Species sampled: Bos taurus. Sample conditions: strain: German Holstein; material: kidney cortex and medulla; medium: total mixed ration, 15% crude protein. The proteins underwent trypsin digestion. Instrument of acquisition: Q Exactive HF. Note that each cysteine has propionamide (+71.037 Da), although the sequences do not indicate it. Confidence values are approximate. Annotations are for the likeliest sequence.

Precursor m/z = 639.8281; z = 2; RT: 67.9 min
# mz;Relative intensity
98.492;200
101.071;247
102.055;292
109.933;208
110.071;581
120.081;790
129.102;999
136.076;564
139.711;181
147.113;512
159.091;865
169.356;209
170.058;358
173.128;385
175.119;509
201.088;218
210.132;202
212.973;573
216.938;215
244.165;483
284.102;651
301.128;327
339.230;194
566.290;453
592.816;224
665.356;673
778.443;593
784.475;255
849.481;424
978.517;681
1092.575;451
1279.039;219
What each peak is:
- 159.091: Imm-W
- 978.517: y8
- 665.356: y5
- 284.102: b2-NH3
- 778.443: y6
- 136.076: Imm-Y
- 175.119: y1
- 566.290: y4
- 1092.575: y9
- 849.481: y7
- 301.128: b2
- 102.055: Imm-E
- 201.088: int. EA
Likeliest peptide: WNEALVLYDR
ID confidence: firm, 99%
Other contenders: -
Calculated monoisotopic mass: 1277.6404 Da; Precursor mass error: +0.9 ppm; Intensity explained: 49%; Bonds covered: 7 of 9; Precursor neutral mass: 1277.642 Da; Order taken from the database: L7-D9